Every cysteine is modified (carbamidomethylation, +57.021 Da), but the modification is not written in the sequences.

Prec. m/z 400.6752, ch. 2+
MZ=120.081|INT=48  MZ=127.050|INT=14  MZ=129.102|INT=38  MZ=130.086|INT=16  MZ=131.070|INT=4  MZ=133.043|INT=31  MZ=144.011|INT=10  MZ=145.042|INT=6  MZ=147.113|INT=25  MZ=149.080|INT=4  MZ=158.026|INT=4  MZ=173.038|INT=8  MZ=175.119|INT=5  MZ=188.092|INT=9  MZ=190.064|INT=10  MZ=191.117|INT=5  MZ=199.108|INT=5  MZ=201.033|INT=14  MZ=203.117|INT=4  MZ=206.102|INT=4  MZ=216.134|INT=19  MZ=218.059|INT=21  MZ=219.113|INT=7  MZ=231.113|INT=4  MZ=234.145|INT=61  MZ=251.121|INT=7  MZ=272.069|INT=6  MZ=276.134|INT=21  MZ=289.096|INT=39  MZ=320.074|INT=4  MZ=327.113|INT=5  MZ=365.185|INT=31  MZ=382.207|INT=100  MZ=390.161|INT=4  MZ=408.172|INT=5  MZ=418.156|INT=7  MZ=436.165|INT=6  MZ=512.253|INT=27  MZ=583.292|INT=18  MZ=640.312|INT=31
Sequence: CGAFMSK 0.99
Monoisotopic mass: 799.3357 Da; Share of listed intensity explained: 68%; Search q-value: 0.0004; From protein: Inositol 1,4,5-trisphosphate-gated calcium channel ITPR2 (Itpr2, Q9Z329); Position in protein: 1649-1655; Observed mass: 799.336 Da
Peaks accounted for:
120.081 imm F
129.102 y1-18
130.086 y1-17
133.043 a1
147.113 y1
190.064 a2
191.117 AF-28 internal
216.134 y2-18
218.059 b2
219.113 AF internal
234.145 y2
276.134 GAF internal
289.096 b3
365.185 y3
408.172 a4
418.156 b4-18
436.165 b4
512.253 y4
583.292 y5
640.312 y6

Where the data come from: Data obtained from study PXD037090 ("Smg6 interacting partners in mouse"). Sample: Mus musculus. Experimental condition: material: testis lysate; treatment: immunoprecipitation with anti-SMG7. Digestion of the proteins employed trypsin. The instrument was LTQ Orbitrap Elite, and the fragmentation method was HCD.